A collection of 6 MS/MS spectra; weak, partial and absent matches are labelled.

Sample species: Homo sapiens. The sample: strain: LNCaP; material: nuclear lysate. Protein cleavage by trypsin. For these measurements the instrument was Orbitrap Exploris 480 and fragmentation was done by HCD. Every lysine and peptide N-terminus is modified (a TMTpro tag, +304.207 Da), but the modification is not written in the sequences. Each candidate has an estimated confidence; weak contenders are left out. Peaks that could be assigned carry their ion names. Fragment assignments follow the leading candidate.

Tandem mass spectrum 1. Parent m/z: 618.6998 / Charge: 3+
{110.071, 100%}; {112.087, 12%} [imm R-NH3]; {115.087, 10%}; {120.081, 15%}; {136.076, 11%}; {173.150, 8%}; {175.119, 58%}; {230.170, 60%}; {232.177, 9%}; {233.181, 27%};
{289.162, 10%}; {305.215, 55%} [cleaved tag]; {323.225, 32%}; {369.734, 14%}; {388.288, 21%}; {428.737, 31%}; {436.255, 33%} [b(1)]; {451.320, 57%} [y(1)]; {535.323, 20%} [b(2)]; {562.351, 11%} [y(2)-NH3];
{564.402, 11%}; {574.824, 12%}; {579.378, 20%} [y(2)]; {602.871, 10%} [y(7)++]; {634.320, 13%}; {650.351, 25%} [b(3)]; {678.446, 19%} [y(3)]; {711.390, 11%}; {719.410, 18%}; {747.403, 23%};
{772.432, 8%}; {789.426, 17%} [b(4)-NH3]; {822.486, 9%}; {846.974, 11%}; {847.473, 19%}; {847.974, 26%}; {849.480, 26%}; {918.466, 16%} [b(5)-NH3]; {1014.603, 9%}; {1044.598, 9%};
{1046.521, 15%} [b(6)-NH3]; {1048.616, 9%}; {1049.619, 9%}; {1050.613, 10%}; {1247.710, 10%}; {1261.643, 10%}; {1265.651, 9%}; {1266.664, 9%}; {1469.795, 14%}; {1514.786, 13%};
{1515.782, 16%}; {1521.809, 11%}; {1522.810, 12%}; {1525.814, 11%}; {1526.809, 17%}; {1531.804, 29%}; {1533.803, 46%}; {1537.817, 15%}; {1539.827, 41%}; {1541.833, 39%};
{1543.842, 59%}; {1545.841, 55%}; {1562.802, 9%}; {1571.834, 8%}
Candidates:
- MVDREQLVQK [high]
Bonds covered: 6 of 9
Precursor neutral mass: 1853.078 Da

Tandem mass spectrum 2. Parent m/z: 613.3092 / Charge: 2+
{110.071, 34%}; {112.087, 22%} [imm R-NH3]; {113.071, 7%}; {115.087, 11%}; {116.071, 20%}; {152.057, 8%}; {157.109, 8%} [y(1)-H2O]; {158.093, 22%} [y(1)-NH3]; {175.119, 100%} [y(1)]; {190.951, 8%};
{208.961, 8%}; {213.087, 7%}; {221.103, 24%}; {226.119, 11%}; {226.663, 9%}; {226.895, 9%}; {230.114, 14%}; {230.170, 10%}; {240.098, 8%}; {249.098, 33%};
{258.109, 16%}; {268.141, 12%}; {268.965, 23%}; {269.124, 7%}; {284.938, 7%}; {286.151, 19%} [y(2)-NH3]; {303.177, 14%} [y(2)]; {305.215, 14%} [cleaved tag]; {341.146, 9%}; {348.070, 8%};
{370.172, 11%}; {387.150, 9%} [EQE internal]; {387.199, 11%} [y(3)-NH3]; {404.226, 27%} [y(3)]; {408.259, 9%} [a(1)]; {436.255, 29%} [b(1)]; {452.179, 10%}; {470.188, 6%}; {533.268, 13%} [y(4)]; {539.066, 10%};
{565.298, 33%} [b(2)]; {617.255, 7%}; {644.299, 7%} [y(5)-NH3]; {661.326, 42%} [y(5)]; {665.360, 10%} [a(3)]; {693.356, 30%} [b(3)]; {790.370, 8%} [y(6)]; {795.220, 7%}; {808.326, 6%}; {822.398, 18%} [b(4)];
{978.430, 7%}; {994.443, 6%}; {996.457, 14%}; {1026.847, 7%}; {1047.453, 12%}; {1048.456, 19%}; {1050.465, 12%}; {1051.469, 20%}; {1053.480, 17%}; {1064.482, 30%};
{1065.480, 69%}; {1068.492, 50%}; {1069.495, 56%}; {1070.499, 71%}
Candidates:
- MEQETQR [high]
Bonds covered: 6 of 6
Precursor neutral mass: 1224.604 Da

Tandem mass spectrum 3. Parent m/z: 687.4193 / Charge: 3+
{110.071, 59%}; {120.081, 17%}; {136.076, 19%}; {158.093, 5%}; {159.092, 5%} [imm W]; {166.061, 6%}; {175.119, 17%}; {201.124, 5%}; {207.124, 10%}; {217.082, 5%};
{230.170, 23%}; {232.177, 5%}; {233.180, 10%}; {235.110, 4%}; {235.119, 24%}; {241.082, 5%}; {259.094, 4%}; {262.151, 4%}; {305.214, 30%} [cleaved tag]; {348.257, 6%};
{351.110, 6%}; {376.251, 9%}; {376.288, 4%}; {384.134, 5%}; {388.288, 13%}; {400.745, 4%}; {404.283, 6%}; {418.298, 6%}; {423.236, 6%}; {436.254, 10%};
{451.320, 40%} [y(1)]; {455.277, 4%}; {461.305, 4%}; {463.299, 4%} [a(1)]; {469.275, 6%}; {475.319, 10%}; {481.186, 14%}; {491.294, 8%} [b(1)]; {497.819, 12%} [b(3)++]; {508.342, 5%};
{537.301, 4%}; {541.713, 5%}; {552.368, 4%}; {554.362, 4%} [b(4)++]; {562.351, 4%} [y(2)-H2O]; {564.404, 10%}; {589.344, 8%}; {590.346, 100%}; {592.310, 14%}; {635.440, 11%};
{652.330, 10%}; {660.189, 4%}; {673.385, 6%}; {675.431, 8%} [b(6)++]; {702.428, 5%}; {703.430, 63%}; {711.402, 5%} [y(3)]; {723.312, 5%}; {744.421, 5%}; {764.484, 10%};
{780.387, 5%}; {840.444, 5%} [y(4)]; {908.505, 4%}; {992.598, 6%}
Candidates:
- WKALIEMEK [fairly high]
Bonds covered: 6 of 8
Precursor neutral mass: 2059.236 Da

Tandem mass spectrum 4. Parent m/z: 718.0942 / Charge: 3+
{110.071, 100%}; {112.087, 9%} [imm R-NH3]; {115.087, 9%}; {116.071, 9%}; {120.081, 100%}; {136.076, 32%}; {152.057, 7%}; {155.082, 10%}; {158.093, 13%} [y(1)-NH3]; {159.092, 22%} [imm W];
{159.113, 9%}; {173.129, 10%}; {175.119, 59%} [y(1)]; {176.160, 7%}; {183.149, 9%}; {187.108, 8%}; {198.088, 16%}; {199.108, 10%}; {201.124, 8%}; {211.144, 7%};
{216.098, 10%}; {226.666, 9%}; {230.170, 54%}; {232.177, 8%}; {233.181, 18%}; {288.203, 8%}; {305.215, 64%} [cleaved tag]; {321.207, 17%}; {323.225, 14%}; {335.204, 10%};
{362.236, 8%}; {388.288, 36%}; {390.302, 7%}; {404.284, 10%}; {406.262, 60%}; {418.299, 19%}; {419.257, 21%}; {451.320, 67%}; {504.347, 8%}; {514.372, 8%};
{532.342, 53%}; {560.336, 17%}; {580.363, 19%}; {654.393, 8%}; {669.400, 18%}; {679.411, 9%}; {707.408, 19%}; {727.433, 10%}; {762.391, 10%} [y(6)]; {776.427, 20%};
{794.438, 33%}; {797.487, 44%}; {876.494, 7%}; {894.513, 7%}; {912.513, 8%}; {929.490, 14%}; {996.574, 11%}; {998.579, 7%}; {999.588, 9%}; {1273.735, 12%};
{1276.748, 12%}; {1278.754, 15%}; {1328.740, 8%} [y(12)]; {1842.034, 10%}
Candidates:
- SKGPVSLLSLWSNR [low]
- LNFDDKVM(+15.99)LK isolated at M+1 [very low]
More than one sequence is compatible with the scan.
Precursor neutral mass: 2151.261 Da

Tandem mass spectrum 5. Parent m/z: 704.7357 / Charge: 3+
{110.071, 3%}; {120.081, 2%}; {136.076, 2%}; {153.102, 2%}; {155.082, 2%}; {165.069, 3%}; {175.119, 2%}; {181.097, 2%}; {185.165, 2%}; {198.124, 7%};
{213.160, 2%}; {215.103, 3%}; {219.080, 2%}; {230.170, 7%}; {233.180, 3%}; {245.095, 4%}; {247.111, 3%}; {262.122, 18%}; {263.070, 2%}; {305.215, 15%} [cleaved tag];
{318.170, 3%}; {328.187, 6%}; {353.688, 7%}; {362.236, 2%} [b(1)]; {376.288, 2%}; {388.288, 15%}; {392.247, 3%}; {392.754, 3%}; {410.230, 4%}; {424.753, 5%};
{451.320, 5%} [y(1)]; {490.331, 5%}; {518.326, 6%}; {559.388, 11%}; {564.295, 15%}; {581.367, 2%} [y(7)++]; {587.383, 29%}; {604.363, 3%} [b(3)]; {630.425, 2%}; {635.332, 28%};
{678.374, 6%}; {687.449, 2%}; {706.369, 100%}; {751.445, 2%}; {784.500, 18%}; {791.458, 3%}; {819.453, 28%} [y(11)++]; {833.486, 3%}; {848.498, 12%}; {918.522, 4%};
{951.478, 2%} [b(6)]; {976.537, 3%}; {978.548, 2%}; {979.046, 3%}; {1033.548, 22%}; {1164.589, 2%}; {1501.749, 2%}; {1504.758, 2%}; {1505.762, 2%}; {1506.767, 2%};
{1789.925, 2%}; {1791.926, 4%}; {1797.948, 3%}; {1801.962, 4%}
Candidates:
- GIEMSEVRLNLDK [fairly high]
Bonds covered: 5 of 12
Precursor neutral mass: 2111.185 Da

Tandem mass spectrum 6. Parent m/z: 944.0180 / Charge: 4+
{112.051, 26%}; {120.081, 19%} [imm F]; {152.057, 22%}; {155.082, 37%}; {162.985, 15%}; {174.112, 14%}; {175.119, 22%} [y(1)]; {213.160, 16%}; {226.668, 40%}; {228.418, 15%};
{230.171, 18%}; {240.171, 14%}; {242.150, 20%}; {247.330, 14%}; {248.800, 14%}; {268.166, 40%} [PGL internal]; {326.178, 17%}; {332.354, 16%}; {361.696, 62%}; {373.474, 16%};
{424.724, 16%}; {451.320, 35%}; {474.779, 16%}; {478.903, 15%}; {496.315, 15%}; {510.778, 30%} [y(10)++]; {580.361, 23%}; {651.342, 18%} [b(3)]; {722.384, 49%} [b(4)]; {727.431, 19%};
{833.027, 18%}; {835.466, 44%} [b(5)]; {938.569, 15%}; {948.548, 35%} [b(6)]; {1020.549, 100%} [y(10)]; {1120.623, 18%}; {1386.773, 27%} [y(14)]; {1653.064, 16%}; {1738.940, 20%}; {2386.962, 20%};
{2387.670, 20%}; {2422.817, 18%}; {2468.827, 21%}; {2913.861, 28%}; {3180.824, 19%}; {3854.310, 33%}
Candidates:
- AM(+15.99)QALLQIQQGLQTLQTEAPGLVPSLGSFGISR [low]
Precursor neutral mass: 3772.043 Da